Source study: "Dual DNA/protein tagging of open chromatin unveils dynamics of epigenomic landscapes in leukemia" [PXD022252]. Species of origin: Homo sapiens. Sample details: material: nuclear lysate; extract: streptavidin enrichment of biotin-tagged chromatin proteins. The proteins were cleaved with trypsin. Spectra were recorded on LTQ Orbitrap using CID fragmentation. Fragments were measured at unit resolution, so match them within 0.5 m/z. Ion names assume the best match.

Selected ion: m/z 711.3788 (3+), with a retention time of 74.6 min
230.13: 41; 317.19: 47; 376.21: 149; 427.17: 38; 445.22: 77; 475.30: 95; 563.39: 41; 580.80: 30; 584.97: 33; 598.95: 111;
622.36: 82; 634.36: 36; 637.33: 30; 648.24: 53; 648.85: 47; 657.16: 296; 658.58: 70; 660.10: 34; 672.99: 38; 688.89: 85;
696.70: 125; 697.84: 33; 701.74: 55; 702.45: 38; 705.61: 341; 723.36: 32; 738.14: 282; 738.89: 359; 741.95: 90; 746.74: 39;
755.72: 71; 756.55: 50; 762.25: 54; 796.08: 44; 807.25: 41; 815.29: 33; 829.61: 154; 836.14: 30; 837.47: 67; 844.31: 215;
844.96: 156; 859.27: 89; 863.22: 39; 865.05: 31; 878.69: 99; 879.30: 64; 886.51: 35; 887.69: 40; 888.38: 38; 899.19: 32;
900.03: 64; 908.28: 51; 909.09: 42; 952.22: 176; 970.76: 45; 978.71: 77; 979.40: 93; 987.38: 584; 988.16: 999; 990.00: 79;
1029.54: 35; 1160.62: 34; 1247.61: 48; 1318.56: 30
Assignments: nothing assigned
Best candidate: none found
Observed mass: 2131.115 Da